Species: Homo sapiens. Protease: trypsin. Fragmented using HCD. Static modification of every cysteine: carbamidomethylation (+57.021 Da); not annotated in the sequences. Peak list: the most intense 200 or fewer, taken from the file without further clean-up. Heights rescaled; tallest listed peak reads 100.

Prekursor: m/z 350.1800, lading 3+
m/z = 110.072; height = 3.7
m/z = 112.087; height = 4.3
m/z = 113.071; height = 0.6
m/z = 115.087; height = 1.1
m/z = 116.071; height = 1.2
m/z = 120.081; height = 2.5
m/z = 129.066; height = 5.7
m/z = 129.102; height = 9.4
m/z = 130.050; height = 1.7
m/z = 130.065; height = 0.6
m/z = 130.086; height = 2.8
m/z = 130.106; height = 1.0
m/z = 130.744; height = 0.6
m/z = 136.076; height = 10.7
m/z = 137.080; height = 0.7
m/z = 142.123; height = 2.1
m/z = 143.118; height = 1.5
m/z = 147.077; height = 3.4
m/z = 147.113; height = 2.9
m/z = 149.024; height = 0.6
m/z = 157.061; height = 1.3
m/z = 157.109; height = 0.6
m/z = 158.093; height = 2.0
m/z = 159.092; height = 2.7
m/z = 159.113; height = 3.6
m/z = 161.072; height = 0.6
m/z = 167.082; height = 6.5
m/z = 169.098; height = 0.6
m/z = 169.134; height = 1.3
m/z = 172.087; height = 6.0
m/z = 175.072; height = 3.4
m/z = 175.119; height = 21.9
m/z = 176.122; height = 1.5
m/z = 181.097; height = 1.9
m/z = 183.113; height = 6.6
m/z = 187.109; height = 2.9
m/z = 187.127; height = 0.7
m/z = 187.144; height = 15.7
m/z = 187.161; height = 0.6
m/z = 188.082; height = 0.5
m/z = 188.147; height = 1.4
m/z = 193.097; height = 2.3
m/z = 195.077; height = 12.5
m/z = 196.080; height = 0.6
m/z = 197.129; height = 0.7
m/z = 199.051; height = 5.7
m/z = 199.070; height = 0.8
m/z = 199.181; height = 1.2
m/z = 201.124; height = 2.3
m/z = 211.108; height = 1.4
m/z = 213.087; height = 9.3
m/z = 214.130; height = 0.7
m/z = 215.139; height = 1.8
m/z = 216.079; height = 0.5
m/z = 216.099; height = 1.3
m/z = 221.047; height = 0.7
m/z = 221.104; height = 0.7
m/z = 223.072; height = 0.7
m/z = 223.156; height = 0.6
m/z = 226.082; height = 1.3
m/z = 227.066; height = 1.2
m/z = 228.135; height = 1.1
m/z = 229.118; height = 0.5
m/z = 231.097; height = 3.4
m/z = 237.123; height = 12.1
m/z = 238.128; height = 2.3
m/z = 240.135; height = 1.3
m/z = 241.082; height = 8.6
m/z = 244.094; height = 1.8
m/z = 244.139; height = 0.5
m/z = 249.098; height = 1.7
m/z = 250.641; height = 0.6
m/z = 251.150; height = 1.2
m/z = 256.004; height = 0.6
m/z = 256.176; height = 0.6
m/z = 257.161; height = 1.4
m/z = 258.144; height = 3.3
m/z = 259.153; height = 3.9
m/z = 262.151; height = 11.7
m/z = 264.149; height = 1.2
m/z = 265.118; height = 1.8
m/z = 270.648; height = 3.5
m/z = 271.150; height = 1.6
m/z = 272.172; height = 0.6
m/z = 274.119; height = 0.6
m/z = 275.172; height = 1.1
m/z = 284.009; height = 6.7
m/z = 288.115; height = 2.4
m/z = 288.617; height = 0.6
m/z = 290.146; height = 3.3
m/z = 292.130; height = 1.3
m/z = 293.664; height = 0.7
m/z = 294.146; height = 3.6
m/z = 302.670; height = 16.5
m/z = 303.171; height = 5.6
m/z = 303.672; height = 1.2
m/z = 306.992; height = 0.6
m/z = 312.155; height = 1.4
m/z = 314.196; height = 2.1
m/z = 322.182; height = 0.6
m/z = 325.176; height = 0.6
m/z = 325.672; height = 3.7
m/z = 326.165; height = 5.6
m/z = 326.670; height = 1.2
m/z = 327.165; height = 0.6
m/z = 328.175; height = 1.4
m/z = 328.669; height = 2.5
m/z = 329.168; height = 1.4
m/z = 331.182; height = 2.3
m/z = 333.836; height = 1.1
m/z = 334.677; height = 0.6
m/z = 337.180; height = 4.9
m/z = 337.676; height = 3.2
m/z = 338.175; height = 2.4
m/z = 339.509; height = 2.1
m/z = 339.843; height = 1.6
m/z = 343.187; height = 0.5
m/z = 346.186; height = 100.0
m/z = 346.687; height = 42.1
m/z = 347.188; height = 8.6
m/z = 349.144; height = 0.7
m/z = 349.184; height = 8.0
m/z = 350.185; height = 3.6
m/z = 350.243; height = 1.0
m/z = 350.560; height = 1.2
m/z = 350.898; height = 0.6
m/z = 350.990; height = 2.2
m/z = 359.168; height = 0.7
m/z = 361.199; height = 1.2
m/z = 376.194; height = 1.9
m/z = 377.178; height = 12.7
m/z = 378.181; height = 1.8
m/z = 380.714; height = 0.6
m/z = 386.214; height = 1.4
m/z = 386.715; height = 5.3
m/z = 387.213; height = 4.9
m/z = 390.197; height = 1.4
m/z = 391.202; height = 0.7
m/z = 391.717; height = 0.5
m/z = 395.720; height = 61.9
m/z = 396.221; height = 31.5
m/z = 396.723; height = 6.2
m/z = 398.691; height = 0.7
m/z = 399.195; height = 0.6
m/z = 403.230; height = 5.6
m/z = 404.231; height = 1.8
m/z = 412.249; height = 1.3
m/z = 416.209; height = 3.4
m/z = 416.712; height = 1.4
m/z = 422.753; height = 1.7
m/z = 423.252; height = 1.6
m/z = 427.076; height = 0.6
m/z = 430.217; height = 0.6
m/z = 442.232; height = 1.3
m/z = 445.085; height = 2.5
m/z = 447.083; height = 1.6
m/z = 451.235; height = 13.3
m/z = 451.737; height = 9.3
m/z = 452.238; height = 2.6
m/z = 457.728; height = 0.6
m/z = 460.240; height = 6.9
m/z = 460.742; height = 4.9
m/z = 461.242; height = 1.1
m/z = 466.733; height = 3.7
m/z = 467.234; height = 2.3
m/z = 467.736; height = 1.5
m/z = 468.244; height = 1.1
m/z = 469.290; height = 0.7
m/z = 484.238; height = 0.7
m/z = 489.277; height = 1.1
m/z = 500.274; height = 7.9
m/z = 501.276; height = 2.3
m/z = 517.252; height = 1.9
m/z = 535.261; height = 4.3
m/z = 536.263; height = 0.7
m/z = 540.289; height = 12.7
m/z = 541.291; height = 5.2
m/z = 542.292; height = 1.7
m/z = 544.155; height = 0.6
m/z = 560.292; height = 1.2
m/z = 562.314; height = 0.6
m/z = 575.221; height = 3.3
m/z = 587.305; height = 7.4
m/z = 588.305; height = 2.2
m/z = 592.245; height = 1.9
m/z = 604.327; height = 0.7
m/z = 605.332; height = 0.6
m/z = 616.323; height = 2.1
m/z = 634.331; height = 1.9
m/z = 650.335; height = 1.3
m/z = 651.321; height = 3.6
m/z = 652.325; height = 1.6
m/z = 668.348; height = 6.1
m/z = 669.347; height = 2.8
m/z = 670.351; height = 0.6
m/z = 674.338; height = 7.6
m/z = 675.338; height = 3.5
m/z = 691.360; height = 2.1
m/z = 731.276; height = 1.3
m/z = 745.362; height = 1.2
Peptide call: EEVSSWRR (prob. 0.90)
Formula: C44H69N15O15 | Calculated mass: 1047.5098 Da | Mass error: +8.0 ppm | Backbone bonds with an ion: 6 of 7 | Residues whose order the peaks leave open: W6-R7
Peak assignments:
immonium R-NH3: 112.087
int SS-CO: 147.077
int SS-H2O: 157.061
y1-H2O+: 157.109
y1-NH3+: 158.093
immonium W: 159.092
int VS-CO: 159.113
int VS-H2O: 169.098
int SS: 175.072
y1+: 175.119
y1+ iso1: 176.122
int VS: 187.109
int EV-CO: 201.124
int EV-H2O: 211.108
int EV: 229.118
a2+: 231.097
b2-H2O+: 241.082
y3-NH3++: 250.641
y3++: 259.153
y6+++: 264.149
int SW: 274.119
y4-H2O++: 293.664
y4++: 302.670
y4++ iso1: 303.171
y4++ iso2: 303.672
y2-NH3+: 314.196
y5-H2O++: 337.180
y5-NH3++: 337.676
y5-NH3++ iso1: 338.175
int WR: 343.187
y5++: 346.186
y5++ iso1: 346.687
y5++ iso2: 347.188
y6-H2O++: 386.715
y6-H2O++ iso1: 387.213
y6++: 395.720
y6++ iso1: 396.221
y6++ iso2: 396.723
int SWR: 430.217
y7-H2O++: 451.235
y7-H2O++ iso1: 451.737
y7-H2O++ iso2: 452.238
y7++: 460.240
y7++ iso1: 460.742
y7++ iso2: 461.242
y3-NH3+: 500.274
y3-NH3+ iso1: 501.276
int SSWR: 517.252
y4-NH3+: 587.305
y4-NH3+ iso1: 588.305
y4+: 604.327
y5-NH3+: 674.338
y5-NH3+ iso1: 675.338
y5+: 691.360